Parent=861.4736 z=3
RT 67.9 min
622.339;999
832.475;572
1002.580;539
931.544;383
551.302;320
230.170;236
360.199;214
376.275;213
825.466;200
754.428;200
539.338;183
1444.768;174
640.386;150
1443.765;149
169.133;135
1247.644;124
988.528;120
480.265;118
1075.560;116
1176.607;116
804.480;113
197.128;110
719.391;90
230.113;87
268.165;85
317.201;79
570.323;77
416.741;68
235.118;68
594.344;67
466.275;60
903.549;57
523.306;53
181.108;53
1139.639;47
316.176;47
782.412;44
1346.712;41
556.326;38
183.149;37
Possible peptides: {"[TMT6plex]-SYAAPIVAHPVATSYANTYK[TMT6plex]": "99%"}
PTMs: a TMT 6/10/11-plex tag on the N-terminus and a TMT 6/10/11-plex tag on K20; Chemical formula: C114[13C]8H186N26[15N]2O33; Calculated monoisotopic mass: 2581.3946 Da; Error: +1.7 ppm; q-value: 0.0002; Protein match: GEO07736p1 (Dmel\CG4962, Q9VV21); Position in protein: 53-72; Taxon: Drosophila melanogaster; Measured neutral mass: 2581.399 Da; Order taken from the database: none
Peaks accounted for: 376.28: y1 | 539.34: y2 | 640.39: y3 | 754.43: y4 | 825.47: y5 | 988.53: y6 | 1075.56: y7 | 1176.61: y8 | 1247.64: y9 | 1346.71: y10 | 1443.77: y11 | 317.20: b1 | 480.27: b2 | 551.30: b3 | 622.34: b4 | 719.39: b5 | 832.48: b6 | 931.54: b7 | 1002.58: b8 | 1139.64: b9 | 570.32: b9^2 | 523.31: a3 | 594.34: a4 | 804.48: a6 | 903.55: a7 | 169.13: int. PV-28 | 197.13: int. PV | 235.12: int. HP | 268.17: int. PVA | 230.17: whole tag | 1444.77: y11 13C

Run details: The sample material stems from Drosophila melanogaster. The protease here was trypsin. Measured on Orbitrap Fusion (HCD).